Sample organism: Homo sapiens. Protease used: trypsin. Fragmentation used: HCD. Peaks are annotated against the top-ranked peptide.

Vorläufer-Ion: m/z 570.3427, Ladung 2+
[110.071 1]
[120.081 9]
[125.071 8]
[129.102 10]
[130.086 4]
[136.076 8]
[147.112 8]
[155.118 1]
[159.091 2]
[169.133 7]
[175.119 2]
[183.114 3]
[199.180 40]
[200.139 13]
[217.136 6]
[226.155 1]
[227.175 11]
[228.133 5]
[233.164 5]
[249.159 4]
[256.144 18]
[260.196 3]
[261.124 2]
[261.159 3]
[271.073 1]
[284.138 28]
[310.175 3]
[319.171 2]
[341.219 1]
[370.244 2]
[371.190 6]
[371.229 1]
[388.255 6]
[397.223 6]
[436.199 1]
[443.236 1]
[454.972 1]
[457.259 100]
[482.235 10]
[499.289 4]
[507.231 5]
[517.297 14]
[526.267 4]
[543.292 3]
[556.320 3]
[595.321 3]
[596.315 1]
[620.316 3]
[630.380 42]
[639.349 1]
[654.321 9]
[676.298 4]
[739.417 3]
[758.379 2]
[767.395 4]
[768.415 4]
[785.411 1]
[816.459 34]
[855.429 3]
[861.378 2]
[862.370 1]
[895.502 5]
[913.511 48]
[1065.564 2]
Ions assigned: y1+ +K (147.112) | y2+ +L (260.196) | y3+ +Q (388.255) | y4+ +Q[Deamidated] (517.297) | y5+ +I (630.380) | y6+ +W (816.459) | y7+ +P (913.511) | y7++ (457.259) | b2+ +II (227.175) | y1-H2O+ (129.102) | y1-NH3+ (130.086) | y3-H2O+ (370.244) | y3-NH3+ (371.229) | y4-H2O+ (499.289) | a2+ (199.180) | internal-PW-CO (256.144) | internal-PW (284.138) | internal-IQ[Deamidated]Q (371.190) | internal-IPW (397.223) | internal-PWIQ[Deamidated] (526.267) | internal-PWIQ[Deamidated]Q (654.321) | imm. W (159.091)
Likeliest peptide: IIPWIQ[Deamidated]QLK
ID confidence: confident
Alternative assignments: none in contention
Mods: deamidation on Q6; Mass error: -3.7 ppm; Share of listed intensity explained: 73%; Bond coverage: 7 of 8; Protein: Mediator of RNA polymerase II transcription subunit 14 (MED14, O60244); Residues: 489-497; Species: Homo sapiens; Neutral mass: 1138.671 Da; Order not shown by the fragments: none